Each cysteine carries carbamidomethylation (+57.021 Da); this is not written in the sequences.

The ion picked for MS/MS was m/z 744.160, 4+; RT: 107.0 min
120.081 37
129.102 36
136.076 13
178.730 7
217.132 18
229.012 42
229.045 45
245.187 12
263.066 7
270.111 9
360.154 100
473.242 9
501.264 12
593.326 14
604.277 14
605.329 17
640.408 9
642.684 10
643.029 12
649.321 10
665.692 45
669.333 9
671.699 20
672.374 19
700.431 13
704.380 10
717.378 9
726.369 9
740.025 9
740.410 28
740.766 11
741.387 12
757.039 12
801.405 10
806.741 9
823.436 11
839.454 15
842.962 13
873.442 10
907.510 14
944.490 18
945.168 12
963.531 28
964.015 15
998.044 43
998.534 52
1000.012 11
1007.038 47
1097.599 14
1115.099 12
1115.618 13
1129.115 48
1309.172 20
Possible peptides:
1. KARDM(ox)VGQVAITRIEQLSPFPFDLLL (confidence 90%)
Modified residues: oxidation on M5
Chemical formula: C135H221N35O38S
Backbone bonds with an ion: 8 of 25
Source protein: 2-oxoglutarate dehydrogenase complex component E1 (OGDH, Q02218)
Order not shown by the fragments: K1-V6, G7-V9, A10-I11, T12-E15, Q16-L17, P19-F20, P21-L24
Peak assignments: y2 = 245.187, b6 = 717.378, b9^2 = 501.264, b11^2 = 593.326, b15^2 = 842.962, b17^2 = 963.531, b17^3 = 642.684, b18^2 = 1007.038, b18^3 = 671.699, b20^2 = 1129.115, b18-H2O^2 = 998.044, b18-NH3^2 = 998.534, internal PFD = 360.154, internal PFDL = 473.242, internal PFPFD = 604.277, Imm-F = 120.081

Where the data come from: Species of origin: Homo sapiens. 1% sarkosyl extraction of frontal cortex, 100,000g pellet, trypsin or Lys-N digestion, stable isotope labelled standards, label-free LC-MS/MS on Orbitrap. The peptides come from proteins digested with Lys-N. Run on Orbitrap Eclipse, fragmented with HCD.